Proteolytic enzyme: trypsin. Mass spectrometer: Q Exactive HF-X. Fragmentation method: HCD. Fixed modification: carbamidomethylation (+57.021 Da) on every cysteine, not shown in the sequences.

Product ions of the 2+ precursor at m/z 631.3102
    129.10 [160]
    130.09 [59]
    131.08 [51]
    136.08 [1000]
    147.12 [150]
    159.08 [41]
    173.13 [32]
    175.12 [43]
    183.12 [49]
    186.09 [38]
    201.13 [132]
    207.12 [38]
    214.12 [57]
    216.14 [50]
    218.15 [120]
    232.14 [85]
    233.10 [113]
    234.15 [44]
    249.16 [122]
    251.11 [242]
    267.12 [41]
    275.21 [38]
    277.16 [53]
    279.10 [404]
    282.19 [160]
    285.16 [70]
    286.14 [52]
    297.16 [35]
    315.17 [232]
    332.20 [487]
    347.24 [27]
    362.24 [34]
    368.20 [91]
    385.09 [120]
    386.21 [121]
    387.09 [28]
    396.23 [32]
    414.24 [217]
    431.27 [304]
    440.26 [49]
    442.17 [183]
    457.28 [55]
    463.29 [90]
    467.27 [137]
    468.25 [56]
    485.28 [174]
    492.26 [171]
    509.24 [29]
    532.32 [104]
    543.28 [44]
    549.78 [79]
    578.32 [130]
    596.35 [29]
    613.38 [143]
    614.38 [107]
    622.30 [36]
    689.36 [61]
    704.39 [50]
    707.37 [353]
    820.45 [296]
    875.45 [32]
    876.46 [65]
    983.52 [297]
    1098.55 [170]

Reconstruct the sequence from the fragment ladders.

Charge 2+ and m/z 631.3102 put the neutral mass of the precursor at 1260.606 Da.

The y series goes from the C-terminus, and its starting value is water plus a proton (19.018):
y1 147.12: +128.10 = K
y2 275.21: +128.09 = K
y3 362.24: +87.03 = S
y4 463.29: +101.05 = T
y5 578.32: +115.03 = D
y6 707.37: +129.05 = E
y7 820.45: +113.08 = L/I
y8 983.52: +163.07 = Y
y9 1098.55: +115.03 = D
Final y -> MH+: 163.06 = Y

b ladder, starting at 1.007 for a proton, read from the N-terminus:
b2 279.10: +278.09 = a gap that could be D + Y, or F + M, or M + M(+15.99)
b3 442.17: +163.07 = Y

The matching sequence is YDYLEDTSKK, which has a calculated mass of 1260.587 Da. Caveat: nothing in these steps tells L from I.

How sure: high, 99%
Peak identities:
y1 +K 147.12
y2 +K 275.21
y3 +S 362.24
y4 +T 463.29
y5 +D 578.32
y6 +E 707.37
y7 +L 820.45
y8 +Y 983.52
y8 2+ 492.26
y9 +D 1098.55
y9 2+ 549.78
b2 +YD 279.10
b3 +Y 442.17
y1-H2O 129.10
y1-NH3 130.09
y6-H2O 689.36
a2 251.11
prec-H2O 2+ 622.30
int(SK) 216.14
int(YL-CO) 249.16
int(YL) 277.16
Imm-Y 136.08